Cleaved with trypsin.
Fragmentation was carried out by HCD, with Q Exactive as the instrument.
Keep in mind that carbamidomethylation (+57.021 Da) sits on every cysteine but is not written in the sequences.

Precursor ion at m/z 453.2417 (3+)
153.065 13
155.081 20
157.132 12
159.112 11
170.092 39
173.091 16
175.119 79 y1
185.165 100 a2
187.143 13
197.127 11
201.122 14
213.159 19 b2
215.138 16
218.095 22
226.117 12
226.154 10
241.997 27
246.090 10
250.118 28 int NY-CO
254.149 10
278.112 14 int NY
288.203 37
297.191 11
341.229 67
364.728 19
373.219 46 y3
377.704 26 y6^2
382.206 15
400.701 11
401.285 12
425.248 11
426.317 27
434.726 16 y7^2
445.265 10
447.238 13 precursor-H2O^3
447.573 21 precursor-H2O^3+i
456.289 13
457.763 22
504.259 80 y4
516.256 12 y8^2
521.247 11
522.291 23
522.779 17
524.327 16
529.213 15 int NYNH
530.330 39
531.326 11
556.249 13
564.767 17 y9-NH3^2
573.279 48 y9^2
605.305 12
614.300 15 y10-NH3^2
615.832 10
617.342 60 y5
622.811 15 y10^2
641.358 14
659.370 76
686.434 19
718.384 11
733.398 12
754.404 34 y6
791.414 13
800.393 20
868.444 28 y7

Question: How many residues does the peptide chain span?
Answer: The peptide is 11 residues long.

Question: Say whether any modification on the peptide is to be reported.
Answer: No modification to report.

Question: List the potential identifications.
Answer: LVNYNHIMPTR (99%)